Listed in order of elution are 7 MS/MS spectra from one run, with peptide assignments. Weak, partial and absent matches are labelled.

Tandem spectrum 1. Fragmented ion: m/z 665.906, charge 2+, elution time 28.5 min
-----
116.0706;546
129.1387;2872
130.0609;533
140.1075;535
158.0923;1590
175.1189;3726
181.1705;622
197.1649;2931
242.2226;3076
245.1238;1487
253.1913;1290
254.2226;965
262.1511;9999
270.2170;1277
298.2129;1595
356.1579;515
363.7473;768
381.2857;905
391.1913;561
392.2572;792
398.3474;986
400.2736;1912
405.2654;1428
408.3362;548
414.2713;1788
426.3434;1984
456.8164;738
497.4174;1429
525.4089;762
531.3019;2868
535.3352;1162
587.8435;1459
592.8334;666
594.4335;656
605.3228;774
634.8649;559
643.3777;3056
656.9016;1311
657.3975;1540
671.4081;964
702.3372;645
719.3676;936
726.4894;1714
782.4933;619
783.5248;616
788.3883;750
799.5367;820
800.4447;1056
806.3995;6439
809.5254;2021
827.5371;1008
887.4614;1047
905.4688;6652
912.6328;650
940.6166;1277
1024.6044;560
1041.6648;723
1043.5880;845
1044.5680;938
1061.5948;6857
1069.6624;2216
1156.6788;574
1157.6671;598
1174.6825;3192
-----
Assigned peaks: y1 = 175.1189 | y2 = 262.1511 | y3 = 391.1913 | y5 = 605.3228 | y6 = 719.3676 | y7 = 806.3995 | y8 = 905.4688 | y9 = 1061.5948 | y9++ = 531.3019 | y10 = 1174.6825 | y10++ = 587.8435 | b2 = 270.2170 | b3 = 426.3434 | b4 = 525.4089 | b6 = 726.4894 | b6++ = 363.7473 | b7 = 827.5371 | b7++ = 414.2713 | b8 = 940.6166 | b9 = 1069.6624 | b9++ = 535.3352 | y1-NH3 = 158.0923 | y2-NH3 = 245.1238 | y6-NH3 = 702.3372 | y7-H2O = 788.3883 | y8-H2O = 887.4614 | y9-H2O = 1043.5880 | y9-NH3 = 1044.5680 | b2-NH3 = 253.1913 | b3-H2O = 408.3362 | b5-H2O = 594.4335 | b5-NH3++ = 298.2129 | b7-H2O = 809.5254 | b7-H2O++ = 405.2654 | a1 = 129.1387 | a2 = 242.2226 | a3 = 398.3474 | a4 = 497.4174 | a7 = 799.5367 | a9 = 1041.6648 | parent-H2O++ = 656.9016 | parent-NH3++ = 657.3975
Peptide call: (me2)-KIK(me2)VSNTLESR (80%); K(me2)IK(me2)VSNTLESR (10%)
The doubt is over which residue is modified.

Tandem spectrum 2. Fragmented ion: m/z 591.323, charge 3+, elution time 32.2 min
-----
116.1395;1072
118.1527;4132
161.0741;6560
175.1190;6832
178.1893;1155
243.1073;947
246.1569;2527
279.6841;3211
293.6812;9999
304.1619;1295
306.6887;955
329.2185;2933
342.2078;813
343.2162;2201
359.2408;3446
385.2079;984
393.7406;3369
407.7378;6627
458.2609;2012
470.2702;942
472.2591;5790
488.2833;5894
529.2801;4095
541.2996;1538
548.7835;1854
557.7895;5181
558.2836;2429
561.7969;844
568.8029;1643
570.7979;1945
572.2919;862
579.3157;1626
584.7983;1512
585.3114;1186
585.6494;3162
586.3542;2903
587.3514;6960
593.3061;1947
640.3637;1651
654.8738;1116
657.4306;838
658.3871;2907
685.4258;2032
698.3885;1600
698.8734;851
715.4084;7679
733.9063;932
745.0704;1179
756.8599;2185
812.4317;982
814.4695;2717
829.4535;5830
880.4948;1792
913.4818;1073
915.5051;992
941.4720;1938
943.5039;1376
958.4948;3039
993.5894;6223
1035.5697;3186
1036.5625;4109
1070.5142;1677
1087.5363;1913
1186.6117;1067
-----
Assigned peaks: y1 = 175.1190 | y2 = 246.1569 | y3 = 359.2408 | y4 = 488.2833 | y5 = 587.3514 | y6 = 658.3871 | y7 = 715.4084 | y8 = 829.4535 | y9 = 958.4948 | y10 = 1087.5363 | y11 = 1186.6117 | b5 = 586.3542 | b5++ = 293.6812 | b6 = 685.4258 | b6++ = 343.2162 | b7 = 814.4695 | b7++ = 407.7378 | b8 = 943.5039 | b8++ = 472.2591 | b9++ = 529.2801 | b10++ = 557.7895 | b11++ = 593.3061 | y4-H2O = 470.2702 | y7-NH3 = 698.3885 | y8-NH3 = 812.4317 | y9-NH3 = 941.4720 | y10-NH3 = 1070.5142 | b10-H2O++ = 548.7835 | b11-NH3++ = 584.7983 | a6 = 657.4306 | parent-NH3+++ = 585.6494 | int NGA = 243.1073
Peptide call: (me2)-KGK(me2)SEVEENGAVEIAR (65%); K(me2)GK(me2)SEVEENGAVEIAR (25%)
The doubt is over which residue is modified.
Protein match: cAMP-dependent protein kinase type II-beta regulatory subunit (Prkar2b, P31324)

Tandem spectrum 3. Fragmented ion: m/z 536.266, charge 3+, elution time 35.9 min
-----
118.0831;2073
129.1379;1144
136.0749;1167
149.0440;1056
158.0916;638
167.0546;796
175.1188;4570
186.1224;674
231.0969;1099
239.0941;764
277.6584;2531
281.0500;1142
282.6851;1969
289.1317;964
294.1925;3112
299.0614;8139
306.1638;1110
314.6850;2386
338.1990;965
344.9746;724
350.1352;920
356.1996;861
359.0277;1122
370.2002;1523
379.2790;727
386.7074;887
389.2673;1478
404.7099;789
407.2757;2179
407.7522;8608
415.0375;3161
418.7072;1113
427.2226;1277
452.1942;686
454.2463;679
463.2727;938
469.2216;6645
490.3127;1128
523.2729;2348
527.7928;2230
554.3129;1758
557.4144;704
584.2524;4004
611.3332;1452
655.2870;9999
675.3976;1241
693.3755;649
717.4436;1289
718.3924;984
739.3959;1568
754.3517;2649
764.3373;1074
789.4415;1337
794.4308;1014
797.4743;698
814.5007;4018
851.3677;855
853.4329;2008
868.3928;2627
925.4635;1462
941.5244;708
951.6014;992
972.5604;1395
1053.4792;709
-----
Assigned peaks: y1 = 175.1188 | y2 = 306.1638 | y3 = 469.2216 | y4 = 584.2524 | y5 = 655.2870 | y6 = 754.3517 | y7 = 868.3928 | y9 = 1053.4792 | b2 = 294.1925 | b3 = 407.2757 | b4 = 554.3129 | b4++ = 277.6584 | b5 = 611.3332 | b6 = 739.3959 | b6++ = 370.2002 | b7 = 853.4329 | b7++ = 427.2226 | y1-NH3 = 158.0916 | y2-NH3 = 289.1317 | y3-NH3 = 452.1942 | y7-NH3 = 851.3677 | b3-H2O = 389.2673 | b4-CH4SO = 490.3127 | b6-CH4SO = 675.3976 | b7-CH4SO = 789.4415 | b7-NH3++ = 418.7072 | a1 = 129.1379 | a3 = 379.2790 | int ADY = 350.1352 | immonium Y = 136.0749
Peptide call: K(me2)HIM(ox)GQNVADYMR (85%); none of these (15%)
Molecular formula: C68H111N21O20S2 | Share of listed intensity explained: 52% | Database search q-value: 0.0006 | Protein match: Large ribosomal subunit protein uL18 (Rpl5, P47962)

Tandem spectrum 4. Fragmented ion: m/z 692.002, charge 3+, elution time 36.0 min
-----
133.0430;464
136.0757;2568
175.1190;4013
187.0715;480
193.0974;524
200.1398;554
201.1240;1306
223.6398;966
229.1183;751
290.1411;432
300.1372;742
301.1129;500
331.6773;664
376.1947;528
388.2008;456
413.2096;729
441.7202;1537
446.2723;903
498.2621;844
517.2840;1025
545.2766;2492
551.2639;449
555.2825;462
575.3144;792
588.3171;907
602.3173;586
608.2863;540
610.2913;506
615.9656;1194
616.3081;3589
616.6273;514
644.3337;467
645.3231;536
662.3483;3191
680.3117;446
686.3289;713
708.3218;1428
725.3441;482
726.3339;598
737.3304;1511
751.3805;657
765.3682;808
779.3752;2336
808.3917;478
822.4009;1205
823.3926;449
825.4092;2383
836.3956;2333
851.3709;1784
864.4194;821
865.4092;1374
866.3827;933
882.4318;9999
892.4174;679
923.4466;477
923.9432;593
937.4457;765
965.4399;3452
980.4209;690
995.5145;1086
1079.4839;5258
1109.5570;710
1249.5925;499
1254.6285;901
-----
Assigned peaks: y1 = 175.1190 | y3 = 446.2723 | y3++ = 223.6398 | y4 = 575.3144 | y5 = 662.3483 | y5++ = 331.6773 | y6 = 825.4092 | y6++ = 413.2096 | y7 = 882.4318 | y7++ = 441.7202 | y8 = 995.5145 | y8++ = 498.2621 | y9 = 1109.5570 | y9++ = 555.2825 | y13++ = 765.3682 | y15++ = 923.4466 | y15+++ = 615.9656 | b2 = 229.1183 | b4 = 545.2766 | b5 = 616.3081 | b6 = 779.3752 | b7 = 836.3956 | b8 = 965.4399 | b9 = 1079.4839 | b11 = 1249.5925 | y5-H2O = 644.3337 | y5-NH3 = 645.3231 | y6-NH3 = 808.3917 | y7-H2O = 864.4194 | y7-NH3 = 865.4092 | a2 = 201.1240 | a4 = 517.2840 | a5 = 588.3171 | a6 = 751.3805 | a8 = 937.4457 | parent-NH3+++ = 686.3289 | int GE = 187.0715 | int GEN = 301.1129 | int C(cam)K(me2)A = 388.2008 | int C(cam)K(me2)AY = 551.2639 | immonium C(cam) = 133.0430 | immonium Y = 136.0757 | y15++ 13C = 923.9432
Peptide call: VEC(cam)K(me2)AYGENIGYSEK(me2)DR (90%)
Molecular formula: C89H140N24O31S | Share of listed intensity explained: 80% | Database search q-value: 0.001 | Protein match: Sodium/potassium-transporting ATPase subunit beta-1 (Atp1b1, P14094)

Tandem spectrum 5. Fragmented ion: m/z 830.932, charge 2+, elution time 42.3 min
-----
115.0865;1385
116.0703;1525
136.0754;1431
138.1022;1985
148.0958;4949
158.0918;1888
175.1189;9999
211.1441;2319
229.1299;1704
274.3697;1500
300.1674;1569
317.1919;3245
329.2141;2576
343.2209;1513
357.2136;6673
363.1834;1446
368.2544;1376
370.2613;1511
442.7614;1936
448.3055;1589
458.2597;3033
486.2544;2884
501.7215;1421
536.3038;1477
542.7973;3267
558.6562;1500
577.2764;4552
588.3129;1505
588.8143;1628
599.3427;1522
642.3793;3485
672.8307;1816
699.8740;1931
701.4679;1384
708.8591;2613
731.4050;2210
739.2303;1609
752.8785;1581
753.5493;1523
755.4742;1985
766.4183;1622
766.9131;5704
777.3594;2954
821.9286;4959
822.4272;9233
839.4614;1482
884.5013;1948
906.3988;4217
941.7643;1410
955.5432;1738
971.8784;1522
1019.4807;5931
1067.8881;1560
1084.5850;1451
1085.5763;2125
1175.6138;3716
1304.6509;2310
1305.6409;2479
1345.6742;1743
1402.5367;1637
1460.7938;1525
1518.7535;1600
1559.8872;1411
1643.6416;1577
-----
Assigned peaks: y1 = 175.1189 | y3 = 317.1919 | y5 = 577.2764 | y7 = 777.3594 | y8 = 906.3988 | y9 = 1019.4807 | y10 = 1175.6138 | y10++ = 588.3129 | y11 = 1304.6509 | y12 = 1460.7938 | y13++ = 766.4183 | b3 = 357.2136 | b4 = 486.2544 | b5 = 642.3793 | b6 = 755.4742 | b7 = 884.5013 | b7++ = 442.7614 | b8 = 955.5432 | b9 = 1084.5850 | b9++ = 542.7973 | b11++ = 672.8307 | y1-NH3 = 158.0918 | y2-NH3 = 229.1299 | y3-NH3 = 300.1674 | a3 = 329.2141 | a4 = 458.2597 | parent-H2O++ = 821.9286 | parent-NH3++ = 822.4272 | y10++ 13C = 588.8143
Peptide call: EAK(me2)EK(me2)LEAEMEAAR (90%)
Molecular formula: C70H121N19O25S | Share of listed intensity explained: 59% | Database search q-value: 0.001 | Protein match: Paraspeckle component 1 (Pspc1, Q8R326)

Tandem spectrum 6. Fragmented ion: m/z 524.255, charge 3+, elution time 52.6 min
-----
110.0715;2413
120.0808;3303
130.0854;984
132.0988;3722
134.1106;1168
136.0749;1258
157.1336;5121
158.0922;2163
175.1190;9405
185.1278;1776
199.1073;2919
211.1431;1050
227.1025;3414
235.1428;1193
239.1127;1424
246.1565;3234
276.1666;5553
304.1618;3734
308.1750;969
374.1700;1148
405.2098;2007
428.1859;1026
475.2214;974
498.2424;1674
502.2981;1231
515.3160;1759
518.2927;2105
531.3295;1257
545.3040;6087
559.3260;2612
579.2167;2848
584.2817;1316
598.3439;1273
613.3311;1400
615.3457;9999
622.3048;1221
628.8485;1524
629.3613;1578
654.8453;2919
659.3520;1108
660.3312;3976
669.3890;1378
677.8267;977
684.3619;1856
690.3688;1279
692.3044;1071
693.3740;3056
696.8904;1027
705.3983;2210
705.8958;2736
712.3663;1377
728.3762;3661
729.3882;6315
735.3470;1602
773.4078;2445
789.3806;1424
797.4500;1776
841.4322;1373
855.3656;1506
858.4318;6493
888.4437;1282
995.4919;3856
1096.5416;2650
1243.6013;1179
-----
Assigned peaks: -
Peptide call: unassigned

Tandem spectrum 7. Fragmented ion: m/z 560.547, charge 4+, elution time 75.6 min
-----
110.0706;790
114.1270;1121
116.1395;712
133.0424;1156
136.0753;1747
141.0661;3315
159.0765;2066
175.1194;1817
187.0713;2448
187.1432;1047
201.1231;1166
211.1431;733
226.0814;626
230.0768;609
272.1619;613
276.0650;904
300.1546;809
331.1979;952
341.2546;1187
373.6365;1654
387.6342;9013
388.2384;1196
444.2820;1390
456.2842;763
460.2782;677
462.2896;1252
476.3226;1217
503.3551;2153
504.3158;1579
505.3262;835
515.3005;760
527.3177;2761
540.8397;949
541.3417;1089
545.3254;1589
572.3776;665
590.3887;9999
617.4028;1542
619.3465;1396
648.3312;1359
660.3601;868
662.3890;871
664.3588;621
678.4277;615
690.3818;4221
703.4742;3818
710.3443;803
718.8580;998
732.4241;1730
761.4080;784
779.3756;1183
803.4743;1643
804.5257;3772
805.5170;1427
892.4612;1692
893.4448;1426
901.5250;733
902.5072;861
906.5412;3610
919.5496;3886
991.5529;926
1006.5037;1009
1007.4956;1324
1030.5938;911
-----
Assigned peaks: y4 = 503.3551 | y5 = 590.3887 | y6 = 703.4742 | y7 = 804.5257 | y8 = 919.5496 | y8++ = 460.2782 | y12++ = 718.8580 | b2 = 187.0713 | b3 = 300.1546 | b5 = 527.3177 | b6 = 690.3818 | b7 = 803.4743 | y5-H2O = 572.3776 | y8-H2O = 901.5250 | y8-NH3 = 902.5072 | y9-NH3 = 1030.5938 | y9-H2O++ = 515.3005 | y12-NH3++ = 710.3443 | a2 = 159.0765 | a3 = 272.1619 | a6 = 662.3890 | int IS = 201.1231 | int DN = 230.0768 | int C(cam)D = 276.0650 | int SSK(me2) = 331.1979 | int LAK(me2) = 341.2546 | int ISSK(me2) = 444.2820 | int DLAK(me2) = 456.2842 | int LAK(me2)Y = 504.3158 | immonium C(cam) = 133.0424 | immonium Y = 136.0753
Peptide call: ADLAK(me2)YIC(cam)DNQDTISSK(me2)LK (55%); ADLAK(me2)YIC(cam)DNQDTISSKLK(me2) (35%); none of these (10%)
The doubt is over which residue is modified.
Protein match: Albumin (ALB, P02769)

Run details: The sample under study is from Mus musculus. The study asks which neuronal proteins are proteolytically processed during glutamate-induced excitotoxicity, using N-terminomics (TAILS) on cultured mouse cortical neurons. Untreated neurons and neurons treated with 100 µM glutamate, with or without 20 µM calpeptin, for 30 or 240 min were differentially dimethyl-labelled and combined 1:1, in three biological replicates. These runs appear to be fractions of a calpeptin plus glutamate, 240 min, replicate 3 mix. The proteins had been digested by trypsin. Instrument and fragmentation method: LTQ Orbitrap, HCD.